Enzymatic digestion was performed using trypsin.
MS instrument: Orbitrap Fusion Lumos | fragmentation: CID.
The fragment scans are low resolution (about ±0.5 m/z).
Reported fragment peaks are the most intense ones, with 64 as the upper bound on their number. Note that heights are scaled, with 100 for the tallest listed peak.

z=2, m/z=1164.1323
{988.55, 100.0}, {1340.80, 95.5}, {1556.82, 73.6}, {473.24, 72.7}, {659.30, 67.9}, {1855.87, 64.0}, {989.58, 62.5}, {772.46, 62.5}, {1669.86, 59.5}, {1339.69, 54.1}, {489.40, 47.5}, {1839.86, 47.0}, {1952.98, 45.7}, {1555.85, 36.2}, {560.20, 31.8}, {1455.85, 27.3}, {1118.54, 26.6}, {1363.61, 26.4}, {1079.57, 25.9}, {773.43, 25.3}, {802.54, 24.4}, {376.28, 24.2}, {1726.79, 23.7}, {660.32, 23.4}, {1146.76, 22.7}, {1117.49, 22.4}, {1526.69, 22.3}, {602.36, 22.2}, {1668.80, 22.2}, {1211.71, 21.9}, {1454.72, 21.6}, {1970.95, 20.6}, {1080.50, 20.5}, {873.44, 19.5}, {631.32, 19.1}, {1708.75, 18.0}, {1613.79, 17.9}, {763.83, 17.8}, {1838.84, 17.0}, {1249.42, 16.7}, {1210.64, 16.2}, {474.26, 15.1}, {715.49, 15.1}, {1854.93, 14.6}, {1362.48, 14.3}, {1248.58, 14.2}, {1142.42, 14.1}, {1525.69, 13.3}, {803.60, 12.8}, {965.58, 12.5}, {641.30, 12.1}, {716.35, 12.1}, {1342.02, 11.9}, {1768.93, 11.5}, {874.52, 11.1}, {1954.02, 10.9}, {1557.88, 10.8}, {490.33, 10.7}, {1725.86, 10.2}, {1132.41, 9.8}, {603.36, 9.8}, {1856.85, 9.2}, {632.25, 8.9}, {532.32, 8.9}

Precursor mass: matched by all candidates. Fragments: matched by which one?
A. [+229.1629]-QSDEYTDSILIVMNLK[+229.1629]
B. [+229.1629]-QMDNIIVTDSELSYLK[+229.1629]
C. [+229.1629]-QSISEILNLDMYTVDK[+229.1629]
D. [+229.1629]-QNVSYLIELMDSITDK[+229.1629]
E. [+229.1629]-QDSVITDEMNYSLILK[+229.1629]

E: [+229.1629]-QDSVITDEMNYSLILK[+229.1629]. For the b and y ions, the match counts are 5 for A, 3 for B, 1 for C, 4 for D and 25 for E.

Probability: 0.99
Peak annotations: 376.28 (y(1)) | 489.40 (y(2)) | 602.36 (y(3)) | 715.49 (y(4)) | 802.54 (y(5)) | 965.58 (y(6)) | 1079.57 (y(7)) | 1210.64 (y(8)) | 1339.69 (y(9)) | 1454.72 (y(10)) | 1555.85 (y(11)) | 1668.80 (y(12)) | 1854.93 (y(14)) | 473.24 (b(2)) | 560.20 (b(3)) | 659.30 (b(4)) | 772.46 (b(5)) | 873.44 (b(6)) | 988.55 (b(7)) | 1117.49 (b(8)) | 1248.58 (b(9)) | 1362.48 (b(10)) | 1525.69 (b(11)) | 1725.86 (b(13)) | 1838.84 (b(14)) | 1952.98 (y(15)-17) | 641.30 (b(4)-18) | 1708.75 (b(13)-17) | 532.32 (a(3)) | 631.32 (a(4)) | 474.26 (b(2) M+1) | 490.33 (y(2) M+1) | 603.36 (y(3) M+1) | 660.32 (b(4) M+1) | 773.43 (b(5) M+1) | 803.60 (y(5) M+1) | 874.52 (b(6) M+1) | 989.58 (b(7) M+1) | 1080.50 (y(7) M+1) | 1954.02 (y(15)-17 M+1)